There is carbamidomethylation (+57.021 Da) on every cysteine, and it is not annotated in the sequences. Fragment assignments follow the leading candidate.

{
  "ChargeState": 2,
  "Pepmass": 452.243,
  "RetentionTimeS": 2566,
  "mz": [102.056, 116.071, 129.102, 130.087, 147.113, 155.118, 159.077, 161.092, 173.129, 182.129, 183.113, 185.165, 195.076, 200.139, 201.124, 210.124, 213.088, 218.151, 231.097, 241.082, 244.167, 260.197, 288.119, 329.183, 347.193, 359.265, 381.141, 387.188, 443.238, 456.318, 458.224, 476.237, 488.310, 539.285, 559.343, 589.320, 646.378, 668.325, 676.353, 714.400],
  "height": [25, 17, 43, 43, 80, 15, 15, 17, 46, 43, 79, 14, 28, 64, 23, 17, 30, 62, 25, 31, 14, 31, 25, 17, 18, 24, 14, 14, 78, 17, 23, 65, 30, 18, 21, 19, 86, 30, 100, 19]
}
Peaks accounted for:
- 102.056: E immonium
- 129.102: y1-H2O
- 130.087: y1-NH3
- 147.113: y1
- 200.139: a2
- 201.124: y2-NH3
- 210.124: b2-H2O
- 218.151: y2
- 329.183: y3-H2O
- 347.193: y3
- 443.238: parent-H2O++
- 458.224: y4-H2O
- 476.237: y4
- 539.285: b5-H2O
- 589.320: y5
- 668.325: b6-H2O
- 676.353: y6
Candidates, best first:
1. QVSIEEAK [99%]
Modifications: none; Bond coverage: 6 of 7; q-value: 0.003; Organism: Gallus gallus; Measured neutral mass: 902.471 Da

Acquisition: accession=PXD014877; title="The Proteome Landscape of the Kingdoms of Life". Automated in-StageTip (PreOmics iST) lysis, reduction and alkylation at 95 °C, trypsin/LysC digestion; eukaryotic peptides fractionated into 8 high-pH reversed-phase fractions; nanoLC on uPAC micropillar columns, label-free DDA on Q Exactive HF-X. Sample details: organism: Gallus gallus; fraction: high-pH fraction 7. Cleavage enzyme: trypsin. These are HCD spectra.